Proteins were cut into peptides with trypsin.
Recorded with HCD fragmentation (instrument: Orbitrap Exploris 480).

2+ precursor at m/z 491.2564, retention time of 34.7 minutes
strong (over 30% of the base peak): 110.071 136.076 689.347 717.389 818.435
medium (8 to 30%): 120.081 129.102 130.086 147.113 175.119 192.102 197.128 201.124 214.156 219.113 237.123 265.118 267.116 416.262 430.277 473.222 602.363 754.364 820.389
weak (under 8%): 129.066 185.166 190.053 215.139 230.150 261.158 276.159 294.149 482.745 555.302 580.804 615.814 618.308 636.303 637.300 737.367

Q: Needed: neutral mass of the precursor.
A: Take the m/z, subtract 1.00728, multiply what remains by 2, and you get 980.498 Da.

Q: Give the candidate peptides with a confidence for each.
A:
* YTDSVLQR [99%]

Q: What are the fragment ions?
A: Imm-Y (136.076); y1 (175.119); a2 (237.123); b2 (265.118); y3 (416.262); precursor-NH3++ (482.745); y5 (602.363); y6 (717.389); y7 (818.435)

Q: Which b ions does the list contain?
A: b2.

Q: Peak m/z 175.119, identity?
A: m/z 175.119 is identified as y1, representing the last residue (R), charge 1+.

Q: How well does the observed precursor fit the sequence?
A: The error is +5.6 ppm relative to the theoretical m/z of 491.2536.